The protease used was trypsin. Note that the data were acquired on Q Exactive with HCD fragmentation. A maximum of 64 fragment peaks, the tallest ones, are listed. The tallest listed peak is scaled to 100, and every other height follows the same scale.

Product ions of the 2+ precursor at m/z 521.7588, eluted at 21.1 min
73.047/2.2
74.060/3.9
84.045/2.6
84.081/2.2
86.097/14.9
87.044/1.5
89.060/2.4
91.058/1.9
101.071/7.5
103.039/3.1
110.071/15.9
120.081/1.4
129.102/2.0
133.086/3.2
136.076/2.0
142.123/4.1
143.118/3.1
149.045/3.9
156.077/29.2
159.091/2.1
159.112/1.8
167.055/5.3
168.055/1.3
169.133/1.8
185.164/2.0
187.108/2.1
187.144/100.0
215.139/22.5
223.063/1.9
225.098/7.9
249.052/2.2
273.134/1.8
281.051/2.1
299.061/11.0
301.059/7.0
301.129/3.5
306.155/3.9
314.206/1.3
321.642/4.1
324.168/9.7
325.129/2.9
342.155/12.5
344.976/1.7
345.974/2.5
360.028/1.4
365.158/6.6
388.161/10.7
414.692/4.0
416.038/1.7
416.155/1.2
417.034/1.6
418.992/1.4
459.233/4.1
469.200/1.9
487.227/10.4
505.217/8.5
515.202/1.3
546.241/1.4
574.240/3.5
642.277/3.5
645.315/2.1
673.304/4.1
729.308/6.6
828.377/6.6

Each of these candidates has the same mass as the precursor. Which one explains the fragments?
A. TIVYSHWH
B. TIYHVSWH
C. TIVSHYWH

Candidate C: TIVSHYWH.

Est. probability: 99%
Peak identities: 74.06 (a1); 86.10 (immonium L/I); 110.07 (immonium H); 136.08 (immonium Y); 156.08 (y1); 159.09 (immonium W); 159.11 (int(VS-CO)); 187.11 (int(VS)); 187.14 (a2); 215.14 (b2); 225.10 (int(SH)); 273.13 (int(HY-CO)); 301.13 (int(HY)); 306.16 (int(VSH-H2O)); 314.21 (b3); 321.64 (y4 2+); 324.17 (int(VSH)); 342.16 (y2); 365.16 (y5 2+); 388.16 (int(SHY)); 414.69 (y6 2+); 487.23 (int(VSHY)); 505.22 (y3); 574.24 (int(SHYW)); 642.28 (y4); 729.31 (y5); 828.38 (y6)